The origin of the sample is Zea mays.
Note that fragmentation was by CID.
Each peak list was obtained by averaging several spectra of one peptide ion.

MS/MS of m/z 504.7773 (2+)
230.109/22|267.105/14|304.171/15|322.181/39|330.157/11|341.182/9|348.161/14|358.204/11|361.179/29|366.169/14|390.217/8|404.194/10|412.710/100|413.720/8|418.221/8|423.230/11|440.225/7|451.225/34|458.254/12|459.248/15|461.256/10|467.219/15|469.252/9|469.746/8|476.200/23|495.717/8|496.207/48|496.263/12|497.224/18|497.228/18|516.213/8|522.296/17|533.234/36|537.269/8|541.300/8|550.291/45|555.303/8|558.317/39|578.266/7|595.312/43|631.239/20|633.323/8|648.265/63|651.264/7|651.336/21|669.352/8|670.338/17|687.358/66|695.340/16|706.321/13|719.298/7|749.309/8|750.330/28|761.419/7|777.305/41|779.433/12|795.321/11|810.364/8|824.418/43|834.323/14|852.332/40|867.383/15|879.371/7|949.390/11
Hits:
* AIHEVTKPN | 99%
Modifications: none | Explained intensity: 53% | Bonds covered: 7 of 8
Peak annotations: 412.710 y7++, 687.358 y6+, 550.291 b5+, 824.418 y7+, 322.181 b3+, 558.317 y5+, 451.225 b4+, 230.109 y2+, 651.336 b6+, 522.296 a5+, 670.338 y6-NH3+, 304.171 b3-H2O+, 467.219 int. HEVT, 459.248 y4+, 267.105 int. HE, 348.161 int. HEV-H2O, 366.169 int. HEV, 496.263 precursor-NH3++, 779.433 b7+, 458.254 int. EVTK, 330.157 int. EVT, 358.204 y3+, 423.230 a4+, 404.194 y7-NH3++, 469.252 y8++, 341.182 y3-NH3+, 669.352 y6-H2O+, 390.217 b7++, 633.323 b6-H2O+, 469.746 y8++ iso1, 541.300 y5-NH3+, 761.419 b7-H2O+